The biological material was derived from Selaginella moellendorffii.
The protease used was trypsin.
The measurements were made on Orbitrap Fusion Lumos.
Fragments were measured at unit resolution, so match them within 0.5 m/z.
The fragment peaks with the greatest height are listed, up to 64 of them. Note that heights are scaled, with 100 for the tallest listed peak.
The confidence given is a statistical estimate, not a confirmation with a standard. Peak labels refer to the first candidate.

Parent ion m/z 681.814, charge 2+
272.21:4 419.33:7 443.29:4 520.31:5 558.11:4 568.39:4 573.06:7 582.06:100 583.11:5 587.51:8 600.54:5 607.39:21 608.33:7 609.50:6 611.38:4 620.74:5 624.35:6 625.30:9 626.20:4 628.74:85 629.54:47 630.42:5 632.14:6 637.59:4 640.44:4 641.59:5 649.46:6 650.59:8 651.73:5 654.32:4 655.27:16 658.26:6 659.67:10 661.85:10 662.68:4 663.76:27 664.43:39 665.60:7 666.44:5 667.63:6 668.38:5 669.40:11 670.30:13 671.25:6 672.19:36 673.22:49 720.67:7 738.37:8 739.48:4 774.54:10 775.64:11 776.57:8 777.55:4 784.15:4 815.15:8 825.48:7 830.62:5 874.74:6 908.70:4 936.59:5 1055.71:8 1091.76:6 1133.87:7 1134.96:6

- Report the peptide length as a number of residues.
  Length: 12 residues.

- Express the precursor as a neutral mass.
  By the relation M = (m/z − 1.00728) × 2, M is 1361.613 Da.

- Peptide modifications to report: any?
  The answer is yes: oxidation on M10.

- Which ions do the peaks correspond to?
  272.21 [y2 +PR], 419.33 [y3 +M(ox)], 520.31 [y4 +T], 607.39 [y5 +S], 936.59 [y8 +TDI], 582.06 [y10++ +PE], 625.30 [b6-H2O], 738.37 [b7-H2O], 825.48 [b8-H2O], 673.22 [precursor-H2O++], 608.33 [y5 iso1], 626.20 [b6-H2O iso1], 739.48 [b7-H2O iso1]

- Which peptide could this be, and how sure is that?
  EAPETDISTM(ox)PR [99%]

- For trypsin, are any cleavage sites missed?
  No.

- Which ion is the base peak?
  What appears at m/z 582.06 is y10++, namely the last 10 residues (PETDISTMPR), charge 2+.